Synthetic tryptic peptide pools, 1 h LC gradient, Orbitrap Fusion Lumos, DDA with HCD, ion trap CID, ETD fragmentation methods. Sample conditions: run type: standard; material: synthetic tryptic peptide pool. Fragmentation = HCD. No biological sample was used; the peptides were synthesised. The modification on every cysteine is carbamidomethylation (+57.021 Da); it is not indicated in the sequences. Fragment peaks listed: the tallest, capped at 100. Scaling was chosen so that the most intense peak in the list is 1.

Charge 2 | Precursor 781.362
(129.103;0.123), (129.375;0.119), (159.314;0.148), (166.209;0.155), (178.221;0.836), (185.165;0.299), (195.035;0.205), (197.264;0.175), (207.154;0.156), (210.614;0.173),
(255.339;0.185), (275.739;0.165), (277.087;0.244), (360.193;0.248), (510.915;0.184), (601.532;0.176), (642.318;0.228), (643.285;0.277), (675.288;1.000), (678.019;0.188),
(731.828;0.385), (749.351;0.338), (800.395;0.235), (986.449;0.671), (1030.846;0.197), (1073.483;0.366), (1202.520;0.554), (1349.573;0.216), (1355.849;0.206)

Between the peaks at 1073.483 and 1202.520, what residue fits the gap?
Subtraction gives 129.037, which matches the residue mass of glutamate (E) (129.043).

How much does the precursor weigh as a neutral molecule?
Taking the proton mass 1.00728 off the m/z and then multiplying by 2 gives 1560.709 Da.

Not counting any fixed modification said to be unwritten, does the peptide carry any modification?
Yes, as follows: oxidation on M3.

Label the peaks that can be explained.
642.318 y6+ | 800.395 y8+ | 986.449 y10+ | 1073.483 y11+ | 1202.520 y12+ | 1349.573 y13+ | 675.288 y13++ | 731.828 y14++ | 360.193 b3+ | 129.103 y1-H2O+ | 643.285 y13-CH4SO++ | 185.165 a2+ | 749.351 precursor-CH4SO++ | 277.087 internal-M(ox)E

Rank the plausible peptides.
* VIM(ox)ESGESAASHEAK, 0.99